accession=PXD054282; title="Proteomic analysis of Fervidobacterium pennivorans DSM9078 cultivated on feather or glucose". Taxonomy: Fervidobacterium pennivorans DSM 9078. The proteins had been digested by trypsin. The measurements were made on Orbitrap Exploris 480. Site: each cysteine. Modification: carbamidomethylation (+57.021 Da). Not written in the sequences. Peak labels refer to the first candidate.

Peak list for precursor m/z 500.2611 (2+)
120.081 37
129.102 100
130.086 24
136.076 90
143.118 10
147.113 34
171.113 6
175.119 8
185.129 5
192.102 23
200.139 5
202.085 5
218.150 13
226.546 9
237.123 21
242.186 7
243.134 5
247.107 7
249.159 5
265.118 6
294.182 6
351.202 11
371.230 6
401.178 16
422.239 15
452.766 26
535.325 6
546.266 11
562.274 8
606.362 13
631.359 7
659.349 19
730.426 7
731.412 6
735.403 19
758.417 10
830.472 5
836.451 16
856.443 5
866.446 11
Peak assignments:
| m/z | ion |
|---|---|
| 147.113 | y1 +K |
| 294.182 | y2 +F |
| 351.202 | y3 +G |
| 422.239 | y4 +A |
| 535.325 | y5 +I |
| 606.362 | y6 +A |
| 735.403 | y7 +E |
| 836.451 | y8 +T |
| 265.118 | b2 +YT |
| 129.102 | y1-H2O |
| 130.086 | y1-NH3 |
| 247.107 | b2-H2O |
| 237.123 | a2 |
| 185.129 | int(AI) |
| 120.081 | imm F |
| 136.076 | imm Y |
Top hit: YTEAIAGFK
Match confidence: near certain
Modifications: none; Molecular formula: C47H70N10O14; Monoisotopic mass: 998.5073 Da; Error: +0.3 ppm; Share of listed intensity explained: 64%; Backbone bonds with an ion: 8 of 8; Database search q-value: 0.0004; Protein: Domain HDIG-containing protein (Ferpe_0896, H9UBW5); Protein positions: 256-264; Observed mass: 998.508 Da